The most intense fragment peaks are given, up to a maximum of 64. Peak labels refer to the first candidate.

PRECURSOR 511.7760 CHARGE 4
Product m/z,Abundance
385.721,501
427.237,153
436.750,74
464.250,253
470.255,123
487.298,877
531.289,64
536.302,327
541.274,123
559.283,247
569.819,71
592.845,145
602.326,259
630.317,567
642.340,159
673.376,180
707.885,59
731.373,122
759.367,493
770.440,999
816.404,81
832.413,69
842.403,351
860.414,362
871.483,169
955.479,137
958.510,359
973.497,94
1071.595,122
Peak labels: 385.72 = y6²⁺, 427.24 = y7-H2O²⁺, 487.30 = y4, 531.29 = a5, 536.30 = y9²⁺, 541.27 = b5-H2O, 559.28 = b5, 592.85 = y10²⁺, 602.33 = a6, 630.32 = b6, 673.38 = y5, 707.89 = y12²⁺, 731.37 = a7, 759.37 = b7, 770.44 = y6, 832.41 = a8, 842.40 = b8-H2O, 860.41 = b8, 871.48 = y7, 955.48 = b9-H2O, 958.51 = y8, 973.50 = b9, 1071.60 = y9
Putative peptide: IRDSSAETLLSTPWPSRK
Reliability: 0.99
Formula: C89H146N26O29
Calculated mass: 2043.0749 Da
Precursor error: -0.0 ppm
Explained intensity: 90%
Cleavages seen: 10 of 17
Precursor neutral mass: 2043.075 Da

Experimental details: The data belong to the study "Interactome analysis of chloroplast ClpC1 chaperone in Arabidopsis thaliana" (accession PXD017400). The specimen is from Arabidopsis thaliana. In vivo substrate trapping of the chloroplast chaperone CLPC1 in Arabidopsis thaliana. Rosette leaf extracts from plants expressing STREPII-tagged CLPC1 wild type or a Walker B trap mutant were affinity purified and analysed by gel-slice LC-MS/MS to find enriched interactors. Sample conditions: material: rosette leaf, StrepTactin affinity eluate. Peptides were generated by digestion with trypsin. Instrument = Q Exactive.